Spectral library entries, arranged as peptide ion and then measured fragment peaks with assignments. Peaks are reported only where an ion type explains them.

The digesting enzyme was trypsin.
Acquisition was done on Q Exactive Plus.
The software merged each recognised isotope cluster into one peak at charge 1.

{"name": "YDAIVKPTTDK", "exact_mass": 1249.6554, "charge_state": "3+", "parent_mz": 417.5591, "data": [[129.1027, 54, "y1-H2O"], [130.0865, 8, "y1-NH3"], [136.0759, 100, "imm Y"], [147.1129, 13, "y1"], [173.0915, 4, "y3-H2O²⁺"], [251.1024, 10, "a2"], [279.0974, 11, "b2"], [300.1551, 5, "int. DAI"], [350.1352, 2, "b3"], [363.1894, 3, "y3"], [543.2742, 2, "y5-H2O"], [561.2891, 23, "y5"], [689.3821, 4, "y6"], [788.4558, 9, "y7"]]}
How sure: very high, 99%